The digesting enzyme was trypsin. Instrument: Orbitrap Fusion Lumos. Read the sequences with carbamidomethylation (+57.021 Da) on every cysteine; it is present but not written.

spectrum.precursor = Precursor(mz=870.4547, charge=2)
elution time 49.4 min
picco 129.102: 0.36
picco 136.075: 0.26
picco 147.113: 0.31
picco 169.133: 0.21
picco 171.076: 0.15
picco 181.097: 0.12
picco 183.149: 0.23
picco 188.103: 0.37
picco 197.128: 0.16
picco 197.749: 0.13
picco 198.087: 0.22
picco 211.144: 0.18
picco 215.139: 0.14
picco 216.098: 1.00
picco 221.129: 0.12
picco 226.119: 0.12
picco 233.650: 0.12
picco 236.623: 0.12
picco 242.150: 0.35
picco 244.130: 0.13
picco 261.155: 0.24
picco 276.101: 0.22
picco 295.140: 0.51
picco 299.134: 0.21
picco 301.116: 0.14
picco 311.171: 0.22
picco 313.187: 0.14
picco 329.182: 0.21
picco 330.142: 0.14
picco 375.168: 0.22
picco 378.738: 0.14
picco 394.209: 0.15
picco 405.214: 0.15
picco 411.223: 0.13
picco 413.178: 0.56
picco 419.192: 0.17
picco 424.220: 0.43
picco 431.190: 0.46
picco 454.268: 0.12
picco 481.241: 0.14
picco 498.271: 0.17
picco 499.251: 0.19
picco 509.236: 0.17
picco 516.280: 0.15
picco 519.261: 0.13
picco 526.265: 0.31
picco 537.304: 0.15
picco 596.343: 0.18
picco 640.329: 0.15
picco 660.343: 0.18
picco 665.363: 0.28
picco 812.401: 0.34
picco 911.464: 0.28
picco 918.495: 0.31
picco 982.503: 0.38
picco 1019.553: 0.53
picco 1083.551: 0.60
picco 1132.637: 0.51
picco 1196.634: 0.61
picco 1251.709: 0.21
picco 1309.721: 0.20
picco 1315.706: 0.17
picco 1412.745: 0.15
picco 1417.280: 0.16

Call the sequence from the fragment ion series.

Precursor m/z 870.4547 at 2+ works out to 1738.895 Da neutral mass.

y-ion series, C-terminus onward, starting at 19.018 (water plus a proton):
y1 147.113: +128.095 = K
y2 261.155: +114.042 = N
y3 424.220: +163.065 = Y
y4 537.304: +113.084 = L/I
y5 665.363: +128.059 = Q
y6 812.401: +147.038 = M(+15.99)
y7 911.464: +99.063 = V
y8 982.503: +71.039 = A
y9 1083.551: +101.048 = T
y10 1196.634: +113.083 = L/I
y11 1309.721: +113.087 = L/I
Last y ion to MH+: 430.18 = a gap of unknown composition

b series, reading in from the N-terminus, initial value a proton (1.007):
b2 216.098: +215.091 = perhaps N + T, or Q + S (order unknown)
b3 330.142: +114.044 = N
b4 431.190: +101.048 = T

From these steps alone: [gap 215.091]NTLLTAVM[Oxidation]QLYNK. I and L are not distinguished.

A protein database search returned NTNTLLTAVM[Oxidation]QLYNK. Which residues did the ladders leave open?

- NT: calculated 215.091, observed 215.091
Whole peptide: calculated 1738.892 Da, measured 1738.895.

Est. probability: 99%
Peak identities:
147.113 → y_1+
261.155 → y_2+
424.220 → y_3+
537.304 → y_4+
665.363 → y_5+
812.401 → y_6+
911.464 → y_7+
982.503 → y_8+
1083.551 → y_9+
1196.634 → y_10+
1309.721 → y_11+
216.098 → b_2+
330.142 → b_3+
431.190 → b_4+
129.102 → y_1-H2O+
244.130 → y_2-NH3+
1019.553 → y_9-CH4SO+
1132.637 → y_10-CH4SO+
198.087 → b_2-H2O+
413.178 → b_4-H2O+
526.265 → b_5-H2O+
640.329 → b_6-NH3+
188.103 → a_2+
197.128 → int(TL-H2O)
215.139 → int(TL)
242.150 → int(QL)
276.101 → int(M[Oxidation]Q)
311.171 → int(NTL-H2O)
329.182 → int(NTL)
375.168 → int(VM[Oxidation]Q)
405.214 → int(QLY)
136.075 → imm. Y